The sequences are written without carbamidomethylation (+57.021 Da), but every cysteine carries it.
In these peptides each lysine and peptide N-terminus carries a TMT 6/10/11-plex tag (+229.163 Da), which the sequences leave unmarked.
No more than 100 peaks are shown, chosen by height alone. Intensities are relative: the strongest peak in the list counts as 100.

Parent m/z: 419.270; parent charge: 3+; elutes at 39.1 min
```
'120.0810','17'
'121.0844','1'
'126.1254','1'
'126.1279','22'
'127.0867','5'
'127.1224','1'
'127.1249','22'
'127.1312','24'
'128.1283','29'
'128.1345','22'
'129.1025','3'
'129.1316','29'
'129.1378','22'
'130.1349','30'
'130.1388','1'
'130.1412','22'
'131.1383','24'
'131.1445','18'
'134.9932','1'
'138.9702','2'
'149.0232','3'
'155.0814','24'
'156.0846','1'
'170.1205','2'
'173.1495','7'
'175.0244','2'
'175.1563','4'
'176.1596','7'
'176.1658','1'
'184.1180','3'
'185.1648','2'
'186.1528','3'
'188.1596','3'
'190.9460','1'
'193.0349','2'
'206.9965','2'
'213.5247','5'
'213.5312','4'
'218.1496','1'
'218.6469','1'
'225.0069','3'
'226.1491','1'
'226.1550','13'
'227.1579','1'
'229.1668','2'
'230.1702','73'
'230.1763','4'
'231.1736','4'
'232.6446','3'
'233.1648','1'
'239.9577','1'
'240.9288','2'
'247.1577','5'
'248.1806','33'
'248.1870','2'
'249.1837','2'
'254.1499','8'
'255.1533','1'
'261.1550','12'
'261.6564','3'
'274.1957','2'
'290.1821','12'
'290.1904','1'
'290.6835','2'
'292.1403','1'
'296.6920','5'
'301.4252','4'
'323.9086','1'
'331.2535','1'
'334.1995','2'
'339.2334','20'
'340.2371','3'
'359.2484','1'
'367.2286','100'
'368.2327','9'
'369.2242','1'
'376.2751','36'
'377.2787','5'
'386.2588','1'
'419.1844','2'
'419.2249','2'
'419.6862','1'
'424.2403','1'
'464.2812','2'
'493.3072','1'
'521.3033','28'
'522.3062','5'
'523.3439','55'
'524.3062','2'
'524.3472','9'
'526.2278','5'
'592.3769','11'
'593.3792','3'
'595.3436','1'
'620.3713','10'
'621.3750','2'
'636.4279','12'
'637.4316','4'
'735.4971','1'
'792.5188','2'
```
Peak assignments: y1 = 376.2751, y2 = 523.3439, y3 = 636.4279, y4 = 735.4971, y5 = 792.5188, b1 = 367.2286, b1++ = 184.1180, b2 = 464.2812, b2++ = 232.6446, b3 = 521.3033, b3++ = 261.1550, b4 = 620.3713, y1-NH3 = 359.2484, a1 = 339.2334, a3 = 493.3072, a4 = 592.3769, internal PG-CO = 127.0867, internal PG = 155.0814, internal PGV = 254.1499, imm(F) = 120.0810, cleaved tag = 230.1702, reporter ion = 126.1254, reporter ion = 126.1279, reporter ion = 127.1224, reporter ion = 127.1249, reporter ion = 127.1312, reporter ion = 128.1283, reporter ion = 128.1345, reporter ion = 129.1316, reporter ion = 129.1378, reporter ion = 130.1349, reporter ion = 130.1388, reporter ion = 130.1412, reporter ion = 131.1383, reporter ion = 131.1445, imm(F) M+1 = 121.0844, internal PG M+1 = 156.0846, cleaved tag M+1 = 231.1736, internal PGV M+1 = 255.1533, b3++ M+1 = 261.6564, a1 M+1 = 340.2371, b1 M+1 = 368.2327, y1 M+1 = 377.2787, b3 M+1 = 522.3062, y2 M+1 = 524.3472, a4 M+1 = 593.3792, b4 M+1 = 621.3750, y3 M+1 = 637.4316
Proposed peptide: HPGVIFK
How sure: 0.99
Runners-up: none close
PTMs: only the fixed ones | Share of listed intensity explained: 82% | Cleavages seen: 6 of 6 | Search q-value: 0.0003

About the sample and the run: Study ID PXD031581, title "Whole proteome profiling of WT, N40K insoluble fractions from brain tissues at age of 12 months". Source organism: Mus musculus. Sample conditions: run type: fraction series; material: hippocampus; time: 12 months of age; extract: RIPA-insoluble fraction (8 M urea, 2% SDS); tmt mix: wild type and N40K transgenic; fraction: 29. Proteolysis was carried out with trypsin. Which instrument and fragmentation? Q Exactive HF and HCD.